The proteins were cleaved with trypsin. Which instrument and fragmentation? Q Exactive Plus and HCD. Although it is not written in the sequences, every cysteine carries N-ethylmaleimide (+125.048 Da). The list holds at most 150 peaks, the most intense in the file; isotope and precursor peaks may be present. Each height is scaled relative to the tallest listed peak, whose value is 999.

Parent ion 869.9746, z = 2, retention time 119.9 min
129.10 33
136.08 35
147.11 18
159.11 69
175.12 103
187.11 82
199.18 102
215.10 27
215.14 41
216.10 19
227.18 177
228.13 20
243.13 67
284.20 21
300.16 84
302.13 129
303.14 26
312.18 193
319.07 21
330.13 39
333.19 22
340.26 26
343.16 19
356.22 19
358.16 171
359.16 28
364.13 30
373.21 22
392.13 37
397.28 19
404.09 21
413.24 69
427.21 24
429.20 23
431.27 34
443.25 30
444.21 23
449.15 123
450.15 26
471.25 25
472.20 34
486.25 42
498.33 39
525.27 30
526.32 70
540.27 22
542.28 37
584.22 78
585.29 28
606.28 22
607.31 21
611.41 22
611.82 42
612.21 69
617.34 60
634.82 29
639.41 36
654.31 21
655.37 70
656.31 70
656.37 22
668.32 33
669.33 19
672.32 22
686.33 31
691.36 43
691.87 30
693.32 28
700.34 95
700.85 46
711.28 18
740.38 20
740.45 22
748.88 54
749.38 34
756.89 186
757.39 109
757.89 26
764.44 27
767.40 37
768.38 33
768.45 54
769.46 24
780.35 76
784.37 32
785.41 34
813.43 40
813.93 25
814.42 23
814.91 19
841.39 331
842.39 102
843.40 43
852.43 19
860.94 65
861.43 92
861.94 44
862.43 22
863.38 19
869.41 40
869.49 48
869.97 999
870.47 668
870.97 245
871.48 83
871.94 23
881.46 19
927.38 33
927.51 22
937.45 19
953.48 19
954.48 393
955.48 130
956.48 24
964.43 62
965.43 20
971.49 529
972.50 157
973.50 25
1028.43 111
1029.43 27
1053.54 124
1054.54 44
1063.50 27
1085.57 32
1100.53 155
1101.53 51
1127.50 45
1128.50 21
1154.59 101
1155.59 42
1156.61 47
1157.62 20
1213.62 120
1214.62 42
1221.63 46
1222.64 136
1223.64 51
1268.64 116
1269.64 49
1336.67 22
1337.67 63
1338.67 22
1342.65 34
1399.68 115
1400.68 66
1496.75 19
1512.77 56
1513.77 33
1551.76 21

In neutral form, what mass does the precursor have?
The calculation (m/z − 1.00728) × 2 returns 1737.935 Da.

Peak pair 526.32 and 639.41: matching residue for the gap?
The peaks are 113.09 apart, matching leucine or isoleucine (L/I) with residue mass 113.08.

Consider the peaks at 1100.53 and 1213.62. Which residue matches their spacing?
A residue mass of 113.08, that of leucine or isoleucine (L/I), matches the observed gap of 113.09.

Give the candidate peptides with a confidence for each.
LLLGELEPQEGEQRK (prob. 0.99)

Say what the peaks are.
129.10 y1-H2O, 147.11 y1, 199.18 a2, 227.18 b2, 284.20 internal LLG, 300.16 internal LGE, 340.26 b3, 397.28 b4, 413.24 internal LLGE, 429.20 internal GELE, 431.27 y3, 486.25 y8^2, 498.33 a5, 526.32 b5, 607.31 y10^2, 611.41 a6, 617.34 y5, 639.41 b6, 700.34 y12^2, 700.85 y12^2+i, 740.45 a7, 756.89 y13^2, 757.39 y13^2+i, 757.89 y13^2+2i, 768.45 b7, 769.46 b7+i, 813.43 y14^2, 813.93 y14^2+i, 869.97 p^2, 870.47 p^2+i, 870.97 p^2+2i, 871.48 p^2+3i, 953.48 y8-H2O, 971.49 y8, 972.50 y8+i, 973.50 y8+2i, 1100.53 y9, 1101.53 y9+i, 1213.62 y10, 1214.62 y10+i, 1342.65 y11, 1399.68 y12, 1400.68 y12+i, 1512.77 y13, 1513.77 y13+i
Likely co-fragmented peptide: IEDLNTVLGQTQDHR [z=2] - 175.12 y1, 243.13 b2, 312.18 y2, 358.16 b3, 427.21 y3, 471.25 b4, 585.29 b5, 656.31 y5, 686.33 b6, 784.37 y6, 785.41 b7, 841.39 y7, 954.48 y8, 1053.54 y9, 1154.59 y10, 1268.64 y11, 1496.75 y13